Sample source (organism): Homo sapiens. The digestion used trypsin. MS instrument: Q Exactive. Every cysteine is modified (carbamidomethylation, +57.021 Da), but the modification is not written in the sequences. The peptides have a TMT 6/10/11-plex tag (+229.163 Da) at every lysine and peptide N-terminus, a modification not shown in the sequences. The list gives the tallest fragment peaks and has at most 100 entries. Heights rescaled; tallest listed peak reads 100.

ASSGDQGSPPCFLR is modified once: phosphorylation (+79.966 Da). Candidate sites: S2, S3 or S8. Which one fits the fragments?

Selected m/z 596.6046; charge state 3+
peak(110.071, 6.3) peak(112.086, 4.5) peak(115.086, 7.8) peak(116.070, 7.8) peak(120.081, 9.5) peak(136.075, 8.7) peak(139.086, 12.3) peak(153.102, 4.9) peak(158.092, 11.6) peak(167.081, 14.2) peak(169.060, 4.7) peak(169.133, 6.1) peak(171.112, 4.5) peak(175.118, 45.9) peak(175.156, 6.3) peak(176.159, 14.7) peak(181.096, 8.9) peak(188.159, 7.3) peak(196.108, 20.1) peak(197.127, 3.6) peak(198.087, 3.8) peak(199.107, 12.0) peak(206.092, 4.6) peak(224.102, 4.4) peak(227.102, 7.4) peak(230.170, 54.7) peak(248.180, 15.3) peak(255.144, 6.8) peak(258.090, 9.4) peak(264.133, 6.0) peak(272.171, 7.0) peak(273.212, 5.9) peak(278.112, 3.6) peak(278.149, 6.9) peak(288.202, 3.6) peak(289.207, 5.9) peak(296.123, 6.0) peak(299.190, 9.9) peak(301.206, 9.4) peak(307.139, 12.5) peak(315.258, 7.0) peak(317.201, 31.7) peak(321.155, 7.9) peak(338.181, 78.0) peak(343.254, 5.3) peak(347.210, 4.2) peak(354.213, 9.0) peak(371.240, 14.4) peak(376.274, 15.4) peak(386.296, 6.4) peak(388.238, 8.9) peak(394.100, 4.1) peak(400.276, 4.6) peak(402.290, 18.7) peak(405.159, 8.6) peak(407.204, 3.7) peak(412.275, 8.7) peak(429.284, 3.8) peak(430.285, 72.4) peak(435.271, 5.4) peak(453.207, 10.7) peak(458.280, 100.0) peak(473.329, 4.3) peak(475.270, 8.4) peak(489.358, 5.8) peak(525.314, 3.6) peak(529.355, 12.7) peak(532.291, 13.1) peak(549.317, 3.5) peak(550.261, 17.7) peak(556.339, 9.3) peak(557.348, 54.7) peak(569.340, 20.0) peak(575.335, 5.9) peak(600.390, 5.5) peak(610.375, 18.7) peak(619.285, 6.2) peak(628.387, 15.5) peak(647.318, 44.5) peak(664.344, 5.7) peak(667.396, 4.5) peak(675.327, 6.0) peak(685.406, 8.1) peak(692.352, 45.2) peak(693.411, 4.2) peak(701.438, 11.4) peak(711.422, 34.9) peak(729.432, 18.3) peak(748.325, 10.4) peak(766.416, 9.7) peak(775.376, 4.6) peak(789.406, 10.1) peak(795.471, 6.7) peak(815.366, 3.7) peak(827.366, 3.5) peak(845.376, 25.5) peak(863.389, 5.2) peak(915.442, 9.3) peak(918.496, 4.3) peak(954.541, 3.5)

Fits S8, not S3: b3 at 475.270, b4 at 532.291 and b5 at 647.318. The fragment evidence, b2 at 388.238, b4 at 532.291 and b5 at 647.318, agrees with S8 but not with S2. S8 is the site: ASSGDQGS(+79.97)PPCFLR.

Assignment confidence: 99%
Peaks accounted for:
* 112.086 = imm(R-NH3)
* 120.081 = imm(F)
* 158.092 = y1-NH3
* 175.118 = y1
* 230.170 = tag ion
* 273.212 = a1
* 288.202 = y2
* 301.206 = b1
* 388.238 = b2
* 435.271 = y3
* 475.270 = b3
* 532.291 = b4
* 647.318 = b5
* 675.327 = y5-NH3
* 692.352 = y5
* 775.376 = b6
* 789.406 = y6
* 815.366 = b7-NH3
* 915.442 = y8-H3PO4